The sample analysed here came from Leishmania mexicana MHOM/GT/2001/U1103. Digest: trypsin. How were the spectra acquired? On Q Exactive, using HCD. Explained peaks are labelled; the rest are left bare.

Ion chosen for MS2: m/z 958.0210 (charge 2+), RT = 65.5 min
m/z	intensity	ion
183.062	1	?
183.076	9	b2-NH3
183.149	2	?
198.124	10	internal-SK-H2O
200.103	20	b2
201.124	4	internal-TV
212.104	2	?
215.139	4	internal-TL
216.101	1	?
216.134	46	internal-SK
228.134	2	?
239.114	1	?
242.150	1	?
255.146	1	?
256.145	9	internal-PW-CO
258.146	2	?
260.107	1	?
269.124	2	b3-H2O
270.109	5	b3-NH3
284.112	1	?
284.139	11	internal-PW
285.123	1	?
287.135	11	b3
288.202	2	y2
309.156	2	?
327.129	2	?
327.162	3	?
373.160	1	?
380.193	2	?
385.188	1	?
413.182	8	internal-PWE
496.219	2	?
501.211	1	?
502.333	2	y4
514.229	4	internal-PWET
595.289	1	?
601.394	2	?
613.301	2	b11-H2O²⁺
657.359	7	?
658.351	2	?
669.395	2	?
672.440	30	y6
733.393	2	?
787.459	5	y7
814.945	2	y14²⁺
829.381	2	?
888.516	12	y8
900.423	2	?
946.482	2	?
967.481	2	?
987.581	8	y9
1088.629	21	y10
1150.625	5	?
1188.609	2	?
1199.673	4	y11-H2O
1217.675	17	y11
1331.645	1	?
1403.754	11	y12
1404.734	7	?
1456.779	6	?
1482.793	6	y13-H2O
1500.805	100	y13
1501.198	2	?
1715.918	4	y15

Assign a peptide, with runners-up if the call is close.
AQSKPWETVTDAVTLLR 0.99

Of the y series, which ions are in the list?
y2, y4, y6, y7, y8, y9, y10, y11, y12, y13, y14 and y15.

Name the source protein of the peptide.
Dynein heavy chain, cytoplasmic (LMXM_25_0980, E9AXH6), residues 2828 to 2844.

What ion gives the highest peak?
That peak, m/z 1500.805, is y13: the last 13 residues (PWETVTDAVTLLR), charge 1+.